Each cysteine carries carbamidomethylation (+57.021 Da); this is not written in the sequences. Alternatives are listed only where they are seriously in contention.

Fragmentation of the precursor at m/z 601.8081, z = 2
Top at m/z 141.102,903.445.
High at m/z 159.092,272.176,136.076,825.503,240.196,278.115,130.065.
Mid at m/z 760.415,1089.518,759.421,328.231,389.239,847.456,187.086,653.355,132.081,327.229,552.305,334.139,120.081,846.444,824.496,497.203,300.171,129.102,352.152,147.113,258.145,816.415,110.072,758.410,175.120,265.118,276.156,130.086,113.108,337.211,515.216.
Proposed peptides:
1. IWSYTYLEK, probability 99%
Chemical formula: C59H83N11O16
Precursor mass error: -0.2 ppm
Share of listed intensity explained: 48%
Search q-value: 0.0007
Stretches of unproven order: none
Assignments: y7 at 903.445, Imm-W at 159.092, a2 at 272.176, Imm-Y at 136.076, y8 at 1089.518, y3 at 389.239, y5 at 653.355, y4 at 552.305, int(SYT-H2O) at 334.139, b2 at 300.171, y1-H2O at 129.102, int(SYT) at 352.152, y1 at 147.113, y2-H2O at 258.145, y6 at 816.415, int(YT) at 265.118, y2 at 276.156, y1-NH3 at 130.086, int(SYTY) at 515.216

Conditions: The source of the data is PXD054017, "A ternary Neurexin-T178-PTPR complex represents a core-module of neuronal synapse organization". The study's record names Mus musculus and Rattus norvegicus. The sample: genotype: T178B knockdown (shRNA); treatment: affinity purification with anti-PTPRS; method: Q Exactive HF-X, HCD top25. Digestion enzyme: trypsin.